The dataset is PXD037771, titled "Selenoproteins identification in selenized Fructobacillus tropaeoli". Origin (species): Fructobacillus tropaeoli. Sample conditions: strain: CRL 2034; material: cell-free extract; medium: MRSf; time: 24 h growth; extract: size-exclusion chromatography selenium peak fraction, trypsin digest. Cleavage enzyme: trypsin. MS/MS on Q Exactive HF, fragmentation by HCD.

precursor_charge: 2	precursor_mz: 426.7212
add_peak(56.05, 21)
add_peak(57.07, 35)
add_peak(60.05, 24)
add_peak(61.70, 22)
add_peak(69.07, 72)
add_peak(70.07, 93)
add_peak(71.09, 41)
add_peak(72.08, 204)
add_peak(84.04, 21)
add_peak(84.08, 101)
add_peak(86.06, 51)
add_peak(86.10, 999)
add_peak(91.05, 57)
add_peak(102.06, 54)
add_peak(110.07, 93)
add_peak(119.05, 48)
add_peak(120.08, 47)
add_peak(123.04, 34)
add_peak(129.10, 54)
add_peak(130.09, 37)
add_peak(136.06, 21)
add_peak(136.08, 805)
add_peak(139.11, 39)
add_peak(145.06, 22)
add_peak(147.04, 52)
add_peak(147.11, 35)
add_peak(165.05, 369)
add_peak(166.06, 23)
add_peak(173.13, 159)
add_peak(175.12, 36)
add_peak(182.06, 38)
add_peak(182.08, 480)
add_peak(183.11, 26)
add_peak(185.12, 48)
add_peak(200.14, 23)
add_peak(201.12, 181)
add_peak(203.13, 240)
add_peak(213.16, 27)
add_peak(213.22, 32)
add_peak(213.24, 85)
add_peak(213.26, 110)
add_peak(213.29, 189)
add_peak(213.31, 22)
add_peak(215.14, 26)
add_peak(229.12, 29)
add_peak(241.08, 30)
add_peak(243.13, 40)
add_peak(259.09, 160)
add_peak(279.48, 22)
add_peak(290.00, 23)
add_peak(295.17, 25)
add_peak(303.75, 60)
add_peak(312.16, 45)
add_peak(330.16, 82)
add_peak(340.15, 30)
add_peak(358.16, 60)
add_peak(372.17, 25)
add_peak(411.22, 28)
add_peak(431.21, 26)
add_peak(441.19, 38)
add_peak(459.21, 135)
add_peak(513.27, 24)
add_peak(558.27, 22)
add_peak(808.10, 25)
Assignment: SLEEVIY
Est. probability: 0.95
Modifications: none; Chemical formula: C39H61N7O14; Theoretical neutral mass: 851.4276 Da; Precursor mass error: +0.2 ppm; Source protein: DNA-directed RNA polymerase subunit beta' (rpoC, A0A3F3H2A3); Residues: 125-131; Taxon: Fructobacillus tropaeoli; Cleavage: one end was not made by the enzyme
Explained peaks:
add_peak(56.05, 21) (?)
add_peak(57.07, 35) (?)
add_peak(60.05, 24) (a1)
add_peak(61.70, 22) (?)
add_peak(69.07, 72) (?)
add_peak(70.07, 93) (?)
add_peak(71.09, 41) (?)
add_peak(72.08, 204) (Imm-V)
add_peak(84.04, 21) (Imm-E-18)
add_peak(84.08, 101) (?)
add_peak(86.06, 51) (?)
add_peak(86.10, 999) (Imm-L/I)
add_peak(91.05, 57) (?)
add_peak(102.06, 54) (Imm-E)
add_peak(110.07, 93) (?)
add_peak(119.05, 48) (?)
add_peak(120.08, 47) (?)
add_peak(123.04, 34) (?)
add_peak(129.10, 54) (?)
add_peak(130.09, 37) (?)
add_peak(136.06, 21) (?)
add_peak(136.08, 805) (Imm-Y)
add_peak(139.11, 39) (?)
add_peak(145.06, 22) (?)
add_peak(147.04, 52) (?)
add_peak(147.11, 35) (?)
add_peak(165.05, 369) (?)
add_peak(166.06, 23) (?)
add_peak(173.13, 159) (a2)
add_peak(175.12, 36) (?)
add_peak(182.06, 38) (?)
add_peak(182.08, 480) (y1)
add_peak(183.11, 26) (b2-18)
add_peak(185.12, 48) (?)
add_peak(200.14, 23) (?)
add_peak(201.12, 181) (b2)
add_peak(203.13, 240) (?)
add_peak(213.16, 27) (internal VI)
add_peak(213.22, 32) (?)
add_peak(213.24, 85) (?)
add_peak(213.26, 110) (?)
add_peak(213.29, 189) (?)
add_peak(213.31, 22) (?)
add_peak(215.14, 26) (internal LE-28)
add_peak(229.12, 29) (internal EV)
add_peak(241.08, 30) (internal EE-18)
add_peak(243.13, 40) (internal LE)
add_peak(259.09, 160) (internal EE)
add_peak(279.48, 22) (?)
add_peak(290.00, 23) (?)
add_peak(295.17, 25) (y2)
add_peak(303.75, 60) (?)
add_peak(312.16, 45) (b3-18)
add_peak(330.16, 82) (b3)
add_peak(340.15, 30) (internal EEV-18)
add_peak(358.16, 60) (internal EEV)
add_peak(372.17, 25) (internal LEE)
add_peak(411.22, 28) (?)
add_peak(431.21, 26) (?)
add_peak(441.19, 38) (b4-18)
add_peak(459.21, 135) (b4)
add_peak(513.27, 24) (?)
add_peak(558.27, 22) (b5)
add_peak(808.10, 25) (?)